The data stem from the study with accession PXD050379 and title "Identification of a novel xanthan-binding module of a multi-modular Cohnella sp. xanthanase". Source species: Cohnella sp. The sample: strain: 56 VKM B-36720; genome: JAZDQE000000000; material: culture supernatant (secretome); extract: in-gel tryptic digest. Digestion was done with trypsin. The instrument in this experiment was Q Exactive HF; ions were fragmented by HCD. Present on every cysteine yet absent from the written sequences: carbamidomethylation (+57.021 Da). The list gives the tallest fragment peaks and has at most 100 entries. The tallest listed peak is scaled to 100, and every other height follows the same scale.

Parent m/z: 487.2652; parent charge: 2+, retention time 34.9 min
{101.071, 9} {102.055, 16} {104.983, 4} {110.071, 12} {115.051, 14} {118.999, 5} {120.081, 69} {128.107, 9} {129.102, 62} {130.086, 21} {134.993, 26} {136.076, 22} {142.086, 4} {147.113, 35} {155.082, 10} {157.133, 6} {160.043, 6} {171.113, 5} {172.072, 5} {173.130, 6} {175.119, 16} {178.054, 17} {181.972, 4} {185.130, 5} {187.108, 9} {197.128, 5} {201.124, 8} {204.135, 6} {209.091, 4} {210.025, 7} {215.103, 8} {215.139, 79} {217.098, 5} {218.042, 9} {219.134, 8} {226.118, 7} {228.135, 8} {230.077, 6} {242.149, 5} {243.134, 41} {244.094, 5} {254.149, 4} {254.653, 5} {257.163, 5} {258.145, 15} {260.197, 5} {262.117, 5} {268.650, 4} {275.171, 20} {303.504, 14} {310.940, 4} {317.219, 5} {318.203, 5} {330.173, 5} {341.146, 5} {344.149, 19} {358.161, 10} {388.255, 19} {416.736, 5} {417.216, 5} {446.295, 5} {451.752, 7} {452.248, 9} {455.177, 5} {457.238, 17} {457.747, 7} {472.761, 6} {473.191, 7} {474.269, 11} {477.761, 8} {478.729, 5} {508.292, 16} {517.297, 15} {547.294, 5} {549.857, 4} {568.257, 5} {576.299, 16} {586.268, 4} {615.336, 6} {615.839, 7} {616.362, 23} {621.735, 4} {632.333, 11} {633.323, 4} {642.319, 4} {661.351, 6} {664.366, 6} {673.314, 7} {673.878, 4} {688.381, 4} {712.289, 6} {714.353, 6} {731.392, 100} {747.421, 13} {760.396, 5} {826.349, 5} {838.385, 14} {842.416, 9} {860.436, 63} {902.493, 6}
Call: IEDVELQK [99%]
Modifications: none
Cleavages seen: 7 of 7
Order taken from the database: none
Matched peaks: immonium Q at 101.071; immonium E at 102.055; y1-H2O at 129.102; y1-NH3 at 130.086; y1 at 147.113; a2 at 215.139; b2 at 243.134; y2-H2O at 257.163; y2-NH3 at 258.145; y2 at 275.171; b3 at 358.161; y3 at 388.255; EDVE internal at 473.191; y4 at 517.297; b5-H2O at 568.257; b5 at 586.268; y5 at 616.362; y6 at 731.392; y7 at 860.436